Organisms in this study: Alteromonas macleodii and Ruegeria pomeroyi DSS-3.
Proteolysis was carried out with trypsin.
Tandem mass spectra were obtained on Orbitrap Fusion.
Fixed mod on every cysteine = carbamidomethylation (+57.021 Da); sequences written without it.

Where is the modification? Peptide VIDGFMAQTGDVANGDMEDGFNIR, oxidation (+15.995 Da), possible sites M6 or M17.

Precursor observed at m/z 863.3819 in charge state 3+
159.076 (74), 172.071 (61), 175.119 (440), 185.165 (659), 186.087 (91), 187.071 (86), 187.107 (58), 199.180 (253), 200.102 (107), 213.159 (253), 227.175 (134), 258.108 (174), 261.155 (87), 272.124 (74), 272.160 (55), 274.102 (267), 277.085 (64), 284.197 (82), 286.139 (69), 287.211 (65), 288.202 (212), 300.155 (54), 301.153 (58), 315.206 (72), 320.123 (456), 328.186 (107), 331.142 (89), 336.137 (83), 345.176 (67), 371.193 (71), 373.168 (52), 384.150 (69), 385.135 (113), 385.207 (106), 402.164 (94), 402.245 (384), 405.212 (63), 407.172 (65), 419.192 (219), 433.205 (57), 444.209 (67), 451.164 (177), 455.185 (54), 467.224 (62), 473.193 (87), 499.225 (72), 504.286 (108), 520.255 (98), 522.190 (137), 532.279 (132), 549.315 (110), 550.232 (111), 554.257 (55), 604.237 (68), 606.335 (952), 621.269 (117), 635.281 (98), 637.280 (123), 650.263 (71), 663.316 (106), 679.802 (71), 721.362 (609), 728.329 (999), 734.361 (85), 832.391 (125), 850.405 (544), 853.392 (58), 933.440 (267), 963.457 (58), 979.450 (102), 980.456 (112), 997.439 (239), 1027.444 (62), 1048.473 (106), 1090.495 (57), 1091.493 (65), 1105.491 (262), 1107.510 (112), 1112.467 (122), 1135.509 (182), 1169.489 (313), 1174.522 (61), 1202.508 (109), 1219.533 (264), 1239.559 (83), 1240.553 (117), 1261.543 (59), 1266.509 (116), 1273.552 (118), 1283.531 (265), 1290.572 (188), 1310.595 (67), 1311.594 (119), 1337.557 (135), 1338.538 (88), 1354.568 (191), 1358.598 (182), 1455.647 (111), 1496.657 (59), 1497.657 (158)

The modification is located at M17, i.e. VIDGFMAQTGDVANGDM[+15.9949]EDGFNIR. y8 at 997.439, y10 at 1169.489 and y11 at 1283.531 can be explained by M17 but not by M6.

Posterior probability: 0.99
Ion assignments: 159.076 = internal-TG | 172.071 = internal-NG | 175.119 = y1 | 185.165 = a2 | 186.087 = internal-AN | 200.102 = internal-AQ | 213.159 = b2 | 272.124 = internal-GDV | 274.102 = internal-TGD | 277.085 = internal-M[+15.9949]E | 286.139 = internal-IDG | 288.202 = y2 | 301.153 = internal-AQT | 320.123 = internal-DGF | 328.186 = b3 | 331.142 = internal-MAQ | 336.137 = internal-GFM | 385.207 = b4 | 402.164 = internal-QTGD | 402.245 = y3 | 407.172 = internal-GFMA | 433.205 = internal-IDGF | 451.164 = internal-DGFM | 467.224 = y8-CH4SO++ | 499.225 = y8++ | 532.279 = b5 | 549.315 = y4 | 606.335 = y5 | 663.316 = b6 | 721.362 = y6 | 832.391 = y7-H2O | 850.405 = y7 | 933.440 = y8-CH4SO | 963.457 = b9 | 997.439 = y8 | 1048.473 = y9-CH4SO | 1105.491 = y10-CH4SO | 1107.510 = a11 | 1112.467 = y9 | 1135.509 = b11 | 1169.489 = y10 | 1219.533 = y11-CH4SO | 1266.509 = y11-NH3 | 1283.531 = y11 | 1290.572 = y12-CH4SO | 1354.568 = y12